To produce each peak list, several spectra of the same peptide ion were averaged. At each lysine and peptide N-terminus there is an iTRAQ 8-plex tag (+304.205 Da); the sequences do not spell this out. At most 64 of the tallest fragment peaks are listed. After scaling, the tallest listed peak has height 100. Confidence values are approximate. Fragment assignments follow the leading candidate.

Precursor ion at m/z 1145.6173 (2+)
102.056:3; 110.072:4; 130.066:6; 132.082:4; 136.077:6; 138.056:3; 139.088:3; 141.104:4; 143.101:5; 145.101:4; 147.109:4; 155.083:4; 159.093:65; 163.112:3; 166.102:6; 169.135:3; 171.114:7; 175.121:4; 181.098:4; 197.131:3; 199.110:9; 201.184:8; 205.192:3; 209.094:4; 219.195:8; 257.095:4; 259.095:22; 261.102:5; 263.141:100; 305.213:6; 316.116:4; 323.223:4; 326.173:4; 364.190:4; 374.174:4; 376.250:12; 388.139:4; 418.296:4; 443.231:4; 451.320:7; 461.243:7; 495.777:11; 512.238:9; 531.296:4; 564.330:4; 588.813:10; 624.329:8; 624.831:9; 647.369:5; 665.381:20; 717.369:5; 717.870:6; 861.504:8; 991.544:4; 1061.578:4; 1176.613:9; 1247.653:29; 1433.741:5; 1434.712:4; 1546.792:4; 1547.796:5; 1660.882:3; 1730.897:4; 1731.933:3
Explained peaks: 263.141: y2; 364.190: y3; 461.243: y4; 376.250: b1; 564.330: b3; 665.381: b4; 861.504: b6; 1061.578: b8; 1176.613: b9; 1247.653: b10; 1433.741: b11; 443.231: y4-H2O; 647.369: b4-H2O; 169.135: internal PV-CO; 171.114: internal AV; 181.098: internal TP-H2O; 197.131: internal PV; 199.110: internal TP; 316.116: internal EAD; 326.173: internal PVE; 512.238: internal PVEAD; 102.056: immonium E; 159.093: immonium W; 305.213: whole tag
Candidate: ASTTPVEADAWLIAVPTPF
Conf.: firm, 99%
Competing matches: none found
Mods: only the fixed ones
Chemical formula: C100[13C]7H164N23[15N]O31
Theoretical neutral mass: 2289.2200 Da
Bond coverage: 11 of 18
From protein: UDP-N-acetyl-D-mannosamine dehydrogenase (wecC, P27829)
Position in protein: 69-87
Taxon: Escherichia coli
Stretches of unproven order: S2-T3, P5-V6, E7-A8, L12-V15, P18-F19

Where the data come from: Origin (species): Escherichia coli. Fragmentation used: HCD.